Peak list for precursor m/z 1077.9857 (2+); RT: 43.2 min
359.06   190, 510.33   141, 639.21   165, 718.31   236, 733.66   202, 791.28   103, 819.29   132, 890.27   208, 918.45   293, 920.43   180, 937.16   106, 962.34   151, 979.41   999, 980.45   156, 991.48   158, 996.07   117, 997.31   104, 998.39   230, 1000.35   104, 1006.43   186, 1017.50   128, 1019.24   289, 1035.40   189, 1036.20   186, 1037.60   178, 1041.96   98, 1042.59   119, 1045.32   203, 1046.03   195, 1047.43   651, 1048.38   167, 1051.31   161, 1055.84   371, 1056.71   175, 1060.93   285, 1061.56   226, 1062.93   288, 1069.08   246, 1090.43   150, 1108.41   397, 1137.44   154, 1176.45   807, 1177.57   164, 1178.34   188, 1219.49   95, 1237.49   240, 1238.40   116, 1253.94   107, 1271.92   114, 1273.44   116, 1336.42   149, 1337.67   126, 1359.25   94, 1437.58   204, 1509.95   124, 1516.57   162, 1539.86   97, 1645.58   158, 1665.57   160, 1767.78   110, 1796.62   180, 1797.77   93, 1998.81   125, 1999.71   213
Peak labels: 510.33 -> y4 | 639.21 -> y5 +E | 979.41 -> y8 +PNE | 1108.41 -> y9 +E | 1237.49 -> y10 +E | 1336.42 -> y11 +V | 1437.58 -> y12 +T | 1665.57 -> y13 +C[Nethylmaleimide] | 1796.62 -> y14 +M | 359.06 -> b1 +[TMT6plex]-E | 718.31 -> b3 +MC[Nethylmaleimide] | 819.29 -> b4 +T | 918.45 -> b5 +V | 1047.43 -> b6 +E | 1176.45 -> b7 +E | 1273.44 -> b8 +P | 1516.57 -> b10 +NE | 1645.58 -> b11 +E | 962.34 -> y8-NH3 | 1090.43 -> y9-H2O | 1219.49 -> y10-H2O | 791.28 -> a4 | 1069.08 -> precursor-H2O(2+) | 980.45 -> y8 M+1 | 1048.38 -> b6 M+1 | 1177.57 -> b7 M+1 | 1238.40 -> y10 M+1 | 1797.77 -> y14 M+1
What it could be:
* [TMT6plex]-EMC[Nethylmaleimide]TVEEPNEEFTSR - 99%
Modifications: a TMT 6/10/11-plex tag on the N-terminus and N-ethylmaleimide on C3
Explained intensity: 53%
Protein's organism: Mus musculus
Measured neutral mass: 2153.957 Da
Order not shown by the fragments: N9-E10, F12-R15

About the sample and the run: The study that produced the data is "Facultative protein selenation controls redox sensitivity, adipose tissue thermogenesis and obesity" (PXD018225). The sample under study is from Mus musculus. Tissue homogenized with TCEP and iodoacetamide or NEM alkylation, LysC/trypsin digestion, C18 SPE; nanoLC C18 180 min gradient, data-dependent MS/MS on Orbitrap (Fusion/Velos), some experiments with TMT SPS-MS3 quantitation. Proteins were digested with trypsin. How were the spectra acquired? On LTQ Orbitrap Velos, using CID. The fragment scans are low resolution (about ±0.5 m/z).